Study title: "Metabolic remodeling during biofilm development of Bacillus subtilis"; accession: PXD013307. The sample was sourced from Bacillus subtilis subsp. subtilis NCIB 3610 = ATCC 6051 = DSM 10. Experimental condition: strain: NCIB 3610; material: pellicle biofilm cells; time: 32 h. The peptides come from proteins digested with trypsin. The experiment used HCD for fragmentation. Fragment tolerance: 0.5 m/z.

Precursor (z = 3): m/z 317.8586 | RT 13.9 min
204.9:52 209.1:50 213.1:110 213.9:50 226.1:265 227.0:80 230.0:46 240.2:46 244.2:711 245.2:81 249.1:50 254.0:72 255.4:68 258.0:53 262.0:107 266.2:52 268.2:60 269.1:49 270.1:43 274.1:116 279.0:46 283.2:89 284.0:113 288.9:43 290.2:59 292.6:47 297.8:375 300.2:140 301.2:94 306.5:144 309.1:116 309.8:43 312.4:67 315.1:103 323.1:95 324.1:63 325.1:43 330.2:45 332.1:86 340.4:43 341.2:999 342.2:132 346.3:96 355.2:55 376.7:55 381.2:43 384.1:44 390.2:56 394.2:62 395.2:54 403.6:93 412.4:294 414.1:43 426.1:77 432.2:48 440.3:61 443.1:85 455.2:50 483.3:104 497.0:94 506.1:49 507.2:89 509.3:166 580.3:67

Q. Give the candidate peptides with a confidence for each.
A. KADKPAPPK 0.99

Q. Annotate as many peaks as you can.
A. b4-H2O++ or y6+++ at 213.1, y2-H2O at 226.1, y2 at 244.2, b3 at 315.1, y3 at 341.2, y8++ at 412.4, b4 at 443.1, y5 at 509.3